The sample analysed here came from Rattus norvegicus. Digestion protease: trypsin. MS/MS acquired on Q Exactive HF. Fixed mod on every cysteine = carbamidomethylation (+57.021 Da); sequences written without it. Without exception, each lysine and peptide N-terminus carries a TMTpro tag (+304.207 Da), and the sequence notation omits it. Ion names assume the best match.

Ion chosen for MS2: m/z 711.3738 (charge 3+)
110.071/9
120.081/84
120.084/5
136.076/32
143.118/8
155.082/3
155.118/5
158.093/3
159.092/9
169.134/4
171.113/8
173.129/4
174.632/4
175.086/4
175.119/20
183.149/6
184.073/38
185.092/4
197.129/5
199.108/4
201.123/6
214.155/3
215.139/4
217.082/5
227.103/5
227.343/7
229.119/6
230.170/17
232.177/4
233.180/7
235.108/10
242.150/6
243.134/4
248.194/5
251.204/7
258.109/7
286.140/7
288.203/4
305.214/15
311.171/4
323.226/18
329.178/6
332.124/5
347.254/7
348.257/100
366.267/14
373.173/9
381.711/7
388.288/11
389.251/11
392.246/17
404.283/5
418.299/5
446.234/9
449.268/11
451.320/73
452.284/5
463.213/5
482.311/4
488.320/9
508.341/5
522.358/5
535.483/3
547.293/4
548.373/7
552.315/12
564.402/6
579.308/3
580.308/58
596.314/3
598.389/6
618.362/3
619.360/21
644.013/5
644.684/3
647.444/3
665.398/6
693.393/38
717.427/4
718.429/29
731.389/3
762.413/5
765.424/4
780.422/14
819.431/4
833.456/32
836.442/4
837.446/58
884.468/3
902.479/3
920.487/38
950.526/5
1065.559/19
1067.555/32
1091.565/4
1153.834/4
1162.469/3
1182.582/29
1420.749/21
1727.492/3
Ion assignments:
120.08  imm. F
143.12  int. GL-CO
158.09  y1-NH3
171.11  int. GL
173.13  int. IS-CO
175.12  y1
197.13  int. TI-H2O
201.12  int. IS
215.14  int. TI
229.12  int. LD
235.11  int. FS
286.14  int. GLD
288.20  y2
305.21  tag ion
373.17  int. SGLD
389.25  y3
392.25  b1
449.27  b2
488.32  y4
552.32  a3
580.31  b3
619.36  y5
665.40  a4
693.39  b4
718.43  y6
762.41  b5-H2O
780.42  b5
819.43  b6-H2O
833.46  y7
837.45  b6
902.48  y8-H2O
920.49  y8
950.53  b7
1065.56  b8
1067.56  y9
1182.58  y10
Likeliest peptide: SGMISGLDFSDVMVTIR, probability 99%
Molecular formula: C86[13C]7H155N21[15N]2O29S2 | Calculated mass: 2131.0978 Da | Bonds covered: 16 of 16 | Precursor neutral mass: 2131.100 Da